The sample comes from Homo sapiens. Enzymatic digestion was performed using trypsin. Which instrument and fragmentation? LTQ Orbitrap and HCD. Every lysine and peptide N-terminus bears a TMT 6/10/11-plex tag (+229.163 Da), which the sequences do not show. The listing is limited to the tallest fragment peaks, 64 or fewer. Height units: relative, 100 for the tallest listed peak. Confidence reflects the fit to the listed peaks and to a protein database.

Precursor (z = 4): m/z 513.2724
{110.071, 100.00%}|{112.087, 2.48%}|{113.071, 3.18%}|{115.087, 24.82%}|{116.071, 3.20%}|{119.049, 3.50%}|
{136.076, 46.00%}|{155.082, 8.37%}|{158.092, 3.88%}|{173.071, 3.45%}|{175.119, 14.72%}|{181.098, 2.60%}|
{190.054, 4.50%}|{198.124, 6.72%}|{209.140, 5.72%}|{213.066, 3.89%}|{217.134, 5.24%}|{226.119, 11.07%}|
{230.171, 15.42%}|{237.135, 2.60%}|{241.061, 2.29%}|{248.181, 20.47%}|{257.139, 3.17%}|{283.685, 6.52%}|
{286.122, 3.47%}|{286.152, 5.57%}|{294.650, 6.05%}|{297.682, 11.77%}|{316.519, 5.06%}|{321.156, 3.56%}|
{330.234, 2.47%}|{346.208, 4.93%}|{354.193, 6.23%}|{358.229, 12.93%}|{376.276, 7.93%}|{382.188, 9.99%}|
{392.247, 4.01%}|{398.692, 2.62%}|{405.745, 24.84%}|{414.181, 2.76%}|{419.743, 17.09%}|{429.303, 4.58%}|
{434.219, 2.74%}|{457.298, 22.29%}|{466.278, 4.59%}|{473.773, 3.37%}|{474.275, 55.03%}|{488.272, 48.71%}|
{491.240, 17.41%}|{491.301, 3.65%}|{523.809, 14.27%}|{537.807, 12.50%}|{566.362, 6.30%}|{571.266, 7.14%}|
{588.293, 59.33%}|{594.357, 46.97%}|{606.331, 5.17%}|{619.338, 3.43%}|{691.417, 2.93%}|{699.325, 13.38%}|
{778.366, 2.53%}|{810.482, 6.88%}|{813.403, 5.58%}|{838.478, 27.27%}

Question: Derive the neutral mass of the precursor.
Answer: Subtract 1.00728 from the m/z and multiply the result by 4: 2049.060 Da.

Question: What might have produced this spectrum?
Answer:
- QVHPFHVYPQPGMQR (secure)

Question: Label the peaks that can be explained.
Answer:
y1: 175.119
y3: 434.219
y4: 491.240
y5: 588.293
y5++: 294.650
y7: 813.403
b1: 358.229
b2: 457.298
b3: 594.357
b3++: 297.682
b4++: 346.208
b5: 838.478
b5++: 419.743
b6++: 488.272
b7++: 537.807
b8++: 619.338
y1-NH3: 158.092
y2-NH3: 286.152
y5-NH3: 571.266
y6-NH3: 699.325
y7-NH3++: 398.692
a1: 330.234
a2: 429.303
a3: 566.362
a5: 810.482
int(PG): 155.082
int(PQ-CO): 198.124
int(VH-CO): 209.140
int(PQ): 226.119
int(VH): 237.135
int(PGM): 286.122
int(HPF): 382.188
int(QPGM): 414.181
imm. H: 110.071
imm. R-NH3: 112.087
imm. Y: 136.076
tag ion: 230.171

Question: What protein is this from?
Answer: BAG family molecular chaperone regulator 3 (BAG3, O95817), residues 107 to 121.

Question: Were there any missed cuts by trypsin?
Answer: Count: 0.